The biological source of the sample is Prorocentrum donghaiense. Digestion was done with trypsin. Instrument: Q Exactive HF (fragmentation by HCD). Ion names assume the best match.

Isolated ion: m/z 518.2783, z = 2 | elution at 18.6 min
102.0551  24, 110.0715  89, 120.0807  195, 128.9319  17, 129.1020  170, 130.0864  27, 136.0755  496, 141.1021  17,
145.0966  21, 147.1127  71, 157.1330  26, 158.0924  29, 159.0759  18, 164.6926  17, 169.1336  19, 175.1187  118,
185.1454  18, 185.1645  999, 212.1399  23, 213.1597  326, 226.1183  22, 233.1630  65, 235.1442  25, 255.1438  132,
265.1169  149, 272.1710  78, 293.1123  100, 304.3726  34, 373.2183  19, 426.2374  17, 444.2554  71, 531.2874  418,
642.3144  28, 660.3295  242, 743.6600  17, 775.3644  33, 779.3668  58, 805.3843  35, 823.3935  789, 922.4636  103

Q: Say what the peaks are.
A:
mz,ion
175.1187,y1+ +R
272.1710,y2+ +P
373.2183,y3+ +T
444.2554,y4+ +A
531.2874,y5+ +S
660.3295,y6+ +E
823.3935,y7+ +Y
922.4636,y8+ +V
213.1597,b2+ +IV
158.0924,y1-NH3+
255.1438,y2-NH3+
642.3144,y6-H2O+
805.3843,y7-H2O+
185.1645,a2+
159.0759,int(SA)
265.1169,int(YE-CO)
293.1123,int(YE)
102.0551,immonium E
136.0755,immonium Y

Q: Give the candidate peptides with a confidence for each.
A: IVYESATPR
Estimated confidence: 0.99
Could also be: none

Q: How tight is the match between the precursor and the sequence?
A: Theoretical m/z = 518.2771, thus error = +2.3 ppm.

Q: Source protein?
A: Uncharacterized protein (PCOR1329_LOCUS60999, A0ABN9VT78, Prorocentrum cordatum), residues 1716 to 1724 (other genes whose proteins hold it: 1).

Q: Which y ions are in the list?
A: y1, y2, y3, y4, y5, y6, y7 and y8.

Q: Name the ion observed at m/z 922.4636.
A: The signal at m/z 922.4636 corresponds to y8+, namely the last 8 residues (VYESATPR), charge 1+.